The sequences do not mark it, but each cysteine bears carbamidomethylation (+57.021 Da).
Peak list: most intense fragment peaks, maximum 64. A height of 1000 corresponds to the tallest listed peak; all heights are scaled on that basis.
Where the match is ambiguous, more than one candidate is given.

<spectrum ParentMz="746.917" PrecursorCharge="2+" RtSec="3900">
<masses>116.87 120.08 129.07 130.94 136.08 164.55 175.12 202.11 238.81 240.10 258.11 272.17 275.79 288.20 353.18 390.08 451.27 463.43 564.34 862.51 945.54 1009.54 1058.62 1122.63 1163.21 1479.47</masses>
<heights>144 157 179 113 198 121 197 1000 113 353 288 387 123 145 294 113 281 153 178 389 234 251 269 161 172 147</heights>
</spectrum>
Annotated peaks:
| m/z | ion |
|---|---|
| 175.12 | y1 +R |
| 288.20 | y2 +L |
| 451.27 | y3 +Y |
| 564.34 | y4 +L |
| 862.51 | y7 +NAL |
| 1009.54 | y8 +M[+15.9949] |
| 1122.63 | y9 +L |
| 258.11 | b2 +EQ |
| 945.54 | y8-CH4SO |
| 240.10 | b2-H2O |
| 353.18 | b3-H2O |
| 136.08 | immonium Y |
Rank 1: EQLLM[+15.9949]NALLYLR (confidence 90%)
Explained intensity: 48%; Observed mass: 1491.819 Da; Order not fixed by the main ion series: E1-Q2, N6-L8

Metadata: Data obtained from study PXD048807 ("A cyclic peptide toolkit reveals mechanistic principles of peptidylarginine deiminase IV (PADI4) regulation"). Origin (species): Mus musculus. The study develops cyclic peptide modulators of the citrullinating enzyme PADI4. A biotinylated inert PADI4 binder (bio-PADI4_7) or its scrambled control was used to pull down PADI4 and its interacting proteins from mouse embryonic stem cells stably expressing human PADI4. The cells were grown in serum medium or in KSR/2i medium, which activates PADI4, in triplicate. Conditions of this sample: strain: E14 mouse embryonic stem cells; material: cell lysate; genotype: stable expression of human PADI4; extract: cyclic peptide pull-down. Enzyme: trypsin. Peptides were fragmented with HCD and the spectra were recorded on Q Exactive.